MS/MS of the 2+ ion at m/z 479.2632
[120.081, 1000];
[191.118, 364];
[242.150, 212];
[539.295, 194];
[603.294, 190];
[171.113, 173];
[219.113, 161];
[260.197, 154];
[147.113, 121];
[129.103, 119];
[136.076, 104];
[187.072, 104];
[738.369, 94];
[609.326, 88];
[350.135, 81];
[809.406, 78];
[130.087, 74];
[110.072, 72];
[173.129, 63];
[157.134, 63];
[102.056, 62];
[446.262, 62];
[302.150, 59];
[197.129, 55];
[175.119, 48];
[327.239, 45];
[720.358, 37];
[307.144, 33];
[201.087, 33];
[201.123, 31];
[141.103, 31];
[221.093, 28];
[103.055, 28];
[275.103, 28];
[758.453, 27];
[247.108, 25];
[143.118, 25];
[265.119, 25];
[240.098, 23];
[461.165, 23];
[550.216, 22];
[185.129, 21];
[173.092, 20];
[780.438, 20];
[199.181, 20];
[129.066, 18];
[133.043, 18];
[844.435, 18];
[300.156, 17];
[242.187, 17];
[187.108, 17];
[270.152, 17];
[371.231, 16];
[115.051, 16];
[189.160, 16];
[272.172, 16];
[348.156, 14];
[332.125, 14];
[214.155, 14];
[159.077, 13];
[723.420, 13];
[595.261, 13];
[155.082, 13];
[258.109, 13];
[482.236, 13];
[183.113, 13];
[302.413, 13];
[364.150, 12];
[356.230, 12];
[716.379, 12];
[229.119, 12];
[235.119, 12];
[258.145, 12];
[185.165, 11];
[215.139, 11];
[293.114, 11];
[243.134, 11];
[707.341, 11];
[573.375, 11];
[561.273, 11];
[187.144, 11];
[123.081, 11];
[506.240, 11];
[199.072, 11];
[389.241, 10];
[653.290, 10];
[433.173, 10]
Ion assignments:
175.119	y1 +R
272.172	y2 +P
506.240	y4 +SM(ox)
603.294	y5 +P
302.150	y5(2+)
716.379	y6 +L
844.435	y8 +GA
171.113	b2 +LG
242.150	b3 +A
539.295	y5-CH4SO
270.152	y5-CH4SO(2+)
723.420	y7-CH4SO
780.438	y8-CH4SO
143.118	a2
214.155	a3
Proposed peptide: LGALPSM(ox)PR
Conf.: 99%
PTMs: oxidation on M7
Chemical formula: C41H72N12O12S
Theoretical neutral mass: 956.5113 Da
Precursor mass error: +0.5 ppm
Cleavages seen: 7 of 8
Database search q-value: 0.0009
Protein: Serine/threonine-protein kinase SIK3 (SIK3, Q9Y2K2)
Taxon: Homo sapiens
Residues the ladder does not order: S6-M7
Likely interfering peptide: FAEYGEIK (2+), giving y1 147.113, b2 219.113, y2 260.197, b3 348.156, y3 389.241, y4 446.262, y5 609.326, y6 738.369, y7 809.406

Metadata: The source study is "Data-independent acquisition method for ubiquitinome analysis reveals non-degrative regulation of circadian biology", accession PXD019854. In terms of species, the sample is from Homo sapiens. Recorded for this sample: strain: U2OS; material: cells; treatment: MG132 (proteasome inhibitor); dose: 10 µM; time: 4 h; medium: DMEM with 10% fetal bovine serum; extract: diGly (K-ε-GG) antibody enrichment; fraction: pool P1. Peptides were generated by digestion with trypsin. Fragment spectra were generated by HCD and measured on Q Exactive.